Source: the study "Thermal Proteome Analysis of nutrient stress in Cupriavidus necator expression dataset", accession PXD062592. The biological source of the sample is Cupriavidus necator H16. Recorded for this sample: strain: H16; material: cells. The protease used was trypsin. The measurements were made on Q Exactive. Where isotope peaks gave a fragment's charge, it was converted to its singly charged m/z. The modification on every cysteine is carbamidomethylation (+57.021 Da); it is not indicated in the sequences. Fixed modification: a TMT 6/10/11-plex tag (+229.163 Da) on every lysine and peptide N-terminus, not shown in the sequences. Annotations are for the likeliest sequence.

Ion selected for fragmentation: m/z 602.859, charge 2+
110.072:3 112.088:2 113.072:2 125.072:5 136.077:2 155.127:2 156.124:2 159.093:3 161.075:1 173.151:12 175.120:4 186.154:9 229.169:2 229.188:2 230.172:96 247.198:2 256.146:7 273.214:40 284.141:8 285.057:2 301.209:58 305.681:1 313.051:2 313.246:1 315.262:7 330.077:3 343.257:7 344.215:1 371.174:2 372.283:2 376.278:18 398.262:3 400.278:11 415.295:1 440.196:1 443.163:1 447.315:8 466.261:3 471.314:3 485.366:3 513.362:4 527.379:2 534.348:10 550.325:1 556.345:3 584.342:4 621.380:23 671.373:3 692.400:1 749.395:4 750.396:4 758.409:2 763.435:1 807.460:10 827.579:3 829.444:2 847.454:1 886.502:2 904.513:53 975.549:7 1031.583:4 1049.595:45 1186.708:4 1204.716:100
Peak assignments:
mz,ion
376.28,y1
447.32,y2
534.35,y3
621.38,y4
807.46,y5
904.51,y6
301.21,b1
398.26,b2
584.34,b3
671.37,b4
758.41,b5
829.44,b6
886.50,y6-H2O
273.21,a1
556.35,a3
1204.72,p
371.17,internal-PWS
159.09,immonium W
230.17,tag ion
Best hit: APWSSAK
Match confidence: 0.99
Not ruled out: none in contention
Modifications: only the fixed ones
Chemical formula: C50[13C]8H91N11[15N]2O14
Intensity explained: 69%
Backbone bonds with an ion: 6 of 6
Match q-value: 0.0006
Protein's organism: Cupriavidus necator
Neutral mass: 1203.703 Da
Specificity: one end was not made by the enzyme
Stretches of unproven order: none